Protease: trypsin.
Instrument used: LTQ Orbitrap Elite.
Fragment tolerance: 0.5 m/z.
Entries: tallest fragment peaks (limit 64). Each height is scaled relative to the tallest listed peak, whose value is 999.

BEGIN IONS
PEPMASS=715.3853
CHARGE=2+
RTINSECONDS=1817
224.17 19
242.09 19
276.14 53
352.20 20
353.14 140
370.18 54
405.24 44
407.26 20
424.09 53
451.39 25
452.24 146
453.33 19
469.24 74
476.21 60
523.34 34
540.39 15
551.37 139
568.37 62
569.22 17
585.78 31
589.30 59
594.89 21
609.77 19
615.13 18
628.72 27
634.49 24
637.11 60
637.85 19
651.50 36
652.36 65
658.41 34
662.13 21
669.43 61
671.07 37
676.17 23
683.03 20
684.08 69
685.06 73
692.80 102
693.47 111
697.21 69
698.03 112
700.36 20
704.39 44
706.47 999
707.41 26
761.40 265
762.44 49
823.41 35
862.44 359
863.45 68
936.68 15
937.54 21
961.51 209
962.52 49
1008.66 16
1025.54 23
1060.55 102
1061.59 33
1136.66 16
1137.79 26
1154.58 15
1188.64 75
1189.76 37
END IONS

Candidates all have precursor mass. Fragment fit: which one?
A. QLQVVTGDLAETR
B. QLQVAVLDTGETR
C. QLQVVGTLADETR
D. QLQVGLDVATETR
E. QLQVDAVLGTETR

Answer: A (QLQVVTGDLAETR). b and y ions matched in the spectrum: 20 for A, 13 for B, 16 for C, 13 for D and 14 for E.

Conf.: very high
Peak labels: {"y2 +TR": 276.14, "y3 +E": 405.24, "y4 +A": 476.21, "y5 +L": 589.30, "y6 +D": 704.39, "y7 +G": 761.40, "y8 +T": 862.44, "y9 +V": 961.51, "y10 +V": 1060.55, "y11 +Q": 1188.64, "y11^2": 594.89, "b3 +QLQ": 370.18, "b4 +V": 469.24, "b5 +V": 568.37, "b6 +T": 669.43, "b10": 1025.54, "b11 +E": 1154.58, "b2-18": 224.17, "b3-18": 352.20, "b3-17": 353.14, "b4-18": 451.39, "b4-17": 452.24, "b5-17": 551.37, "b6-17": 652.36, "b8-18": 823.41, "b9-17": 937.54, "precursor-18^2": 706.47, "b4-17 iso1": 453.33, "b5 iso1": 569.22, "y7 iso1": 762.44, "y8 iso1": 863.45, "y9 iso1": 962.52, "y10 iso1": 1061.59, "y11 iso1": 1189.76}